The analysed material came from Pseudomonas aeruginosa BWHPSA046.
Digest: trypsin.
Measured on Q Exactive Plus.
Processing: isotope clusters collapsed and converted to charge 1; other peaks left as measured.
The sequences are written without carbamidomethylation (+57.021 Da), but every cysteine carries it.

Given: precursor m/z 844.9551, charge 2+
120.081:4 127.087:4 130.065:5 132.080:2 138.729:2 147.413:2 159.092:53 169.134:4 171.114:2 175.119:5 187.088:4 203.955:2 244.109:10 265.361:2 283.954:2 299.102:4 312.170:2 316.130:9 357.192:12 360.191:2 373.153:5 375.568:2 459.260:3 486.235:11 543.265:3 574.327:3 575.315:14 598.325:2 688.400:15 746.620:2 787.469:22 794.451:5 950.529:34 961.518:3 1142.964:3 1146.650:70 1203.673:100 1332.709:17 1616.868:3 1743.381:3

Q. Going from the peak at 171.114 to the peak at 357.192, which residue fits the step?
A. The gap comes to 186.078. The residue that fits is tryptophan (W), residue mass 186.079.

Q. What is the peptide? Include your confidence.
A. LGWEGPVYVISALER (prob. 0.99)

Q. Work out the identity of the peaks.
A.
- y1, 175.12
- y5, 575.32
- y6, 688.40
- y7, 787.47
- y8, 950.53
- y10, 1146.65
- y11, 1203.67
- y12, 1332.71
- b2, 171.11
- b3, 357.19
- b4, 486.24
- internal-GW, 244.11
- internal-WE, 316.13
- internal-PVY, 360.19
- internal-GWE, 373.15
- internal-PVYV, 459.26
- immonium W, 159.09

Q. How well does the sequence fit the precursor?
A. Calc. m/z 844.9540, error +1.4 ppm.

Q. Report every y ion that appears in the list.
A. y1, y5, y6, y7, y8, y10, y11 and y12.

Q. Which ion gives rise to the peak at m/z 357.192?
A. The ion observed at m/z 357.192 is b3. It represents the first 3 residues (LGW), charge 1+.